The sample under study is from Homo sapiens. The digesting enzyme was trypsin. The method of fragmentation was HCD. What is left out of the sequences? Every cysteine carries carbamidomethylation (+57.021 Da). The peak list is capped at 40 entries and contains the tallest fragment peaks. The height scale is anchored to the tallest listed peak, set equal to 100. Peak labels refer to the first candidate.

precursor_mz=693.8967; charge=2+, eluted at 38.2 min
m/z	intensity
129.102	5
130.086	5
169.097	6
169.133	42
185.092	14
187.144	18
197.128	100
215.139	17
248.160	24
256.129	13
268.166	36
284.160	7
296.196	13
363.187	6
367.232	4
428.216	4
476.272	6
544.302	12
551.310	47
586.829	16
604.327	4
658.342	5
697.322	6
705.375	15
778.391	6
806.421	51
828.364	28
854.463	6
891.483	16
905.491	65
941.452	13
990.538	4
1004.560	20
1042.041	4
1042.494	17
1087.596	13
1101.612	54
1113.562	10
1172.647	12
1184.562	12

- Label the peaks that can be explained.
  197.128 [b_2-H2O] | 905.491 [y_8] | 1101.612 [y_10] | 806.421 [y_7] | 551.310 [y_10++] | 268.166 [b_3-H2O] | 248.160 [y_2] | 1004.560 [y_9] | 187.144 [a_2] | 215.139 [b_2] | 586.829 [y_11++] | 705.375 [y_6] | 296.196 [internal PVV] | 1172.647 [y_11] | 476.272 [y_4] | 363.187 [y_3] | 169.097 [internal AP] | 130.086 [y_1-NH3] | 129.102 [y_1-H2O] | 367.232 [internal APVV] | 604.327 [y_5]

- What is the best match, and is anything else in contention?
  LTAPVVTTQLDTK
Confidence: almost certain

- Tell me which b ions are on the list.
  b2.

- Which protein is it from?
  Ankyrin repeat domain-containing protein 13B (ANKRD13B, Q86YJ7), residues 234 to 246.